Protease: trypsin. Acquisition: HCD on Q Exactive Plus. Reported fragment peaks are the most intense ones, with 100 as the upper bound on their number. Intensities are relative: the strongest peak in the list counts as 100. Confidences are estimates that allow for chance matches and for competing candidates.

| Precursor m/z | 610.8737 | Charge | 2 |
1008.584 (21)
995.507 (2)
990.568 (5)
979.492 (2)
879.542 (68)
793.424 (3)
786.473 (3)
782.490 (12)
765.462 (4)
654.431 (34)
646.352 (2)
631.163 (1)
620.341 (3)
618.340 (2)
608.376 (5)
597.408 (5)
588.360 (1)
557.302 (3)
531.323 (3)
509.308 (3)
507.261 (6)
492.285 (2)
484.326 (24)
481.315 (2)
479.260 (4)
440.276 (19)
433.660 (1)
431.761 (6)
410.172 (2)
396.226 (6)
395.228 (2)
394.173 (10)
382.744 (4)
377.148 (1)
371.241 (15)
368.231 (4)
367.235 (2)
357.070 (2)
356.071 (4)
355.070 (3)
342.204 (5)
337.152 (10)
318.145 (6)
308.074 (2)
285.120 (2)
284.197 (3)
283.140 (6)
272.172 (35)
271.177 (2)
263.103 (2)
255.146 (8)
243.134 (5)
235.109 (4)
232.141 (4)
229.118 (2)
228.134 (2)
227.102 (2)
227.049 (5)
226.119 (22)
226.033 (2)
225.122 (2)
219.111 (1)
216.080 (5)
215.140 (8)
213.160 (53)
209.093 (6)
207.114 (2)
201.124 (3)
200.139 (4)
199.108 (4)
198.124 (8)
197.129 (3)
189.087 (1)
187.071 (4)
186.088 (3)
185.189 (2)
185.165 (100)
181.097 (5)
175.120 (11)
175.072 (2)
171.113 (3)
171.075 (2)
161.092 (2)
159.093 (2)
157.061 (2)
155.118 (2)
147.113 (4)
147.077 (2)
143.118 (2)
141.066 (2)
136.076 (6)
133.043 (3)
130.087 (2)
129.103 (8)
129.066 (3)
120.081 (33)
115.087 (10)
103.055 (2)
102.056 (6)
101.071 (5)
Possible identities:
1. VIEPQGLLVPR - 99%
PTMs: none | Elemental formula: C56H97N15O15 | Calculated mass: 1219.7289 Da | Precursor error: +3.3 ppm | Intensity explained: 70% | Order taken from the database: V1-I2
Assignments:
mz,ion
101.071,immonium Q
102.056,immonium E
143.118,GL-CO internal
171.113,GL internal
175.120,y1
185.165,a2
186.088,QG internal
197.129,VP internal
198.124,PQ-CO internal
199.108,EP-CO internal
209.093,EP-H2O internal
213.160,b2
215.140,IE-CO internal
225.122,IE-H2O internal
226.119,PQ internal
227.102,EP internal
243.134,IE internal
255.146,y2-NH3
272.172,y2
283.140,PQG internal
284.197,GLL internal
342.204,b3
371.241,y3
396.226,PQGL internal
431.761,y8-NH3 2+
440.276,y8 2+
484.326,y4
509.308,PQGLL internal
597.408,y5
608.376,PQGLLV internal
654.431,y6
765.462,y7-NH3
782.490,y7
879.542,y8
990.568,y9-H2O
1008.584,y9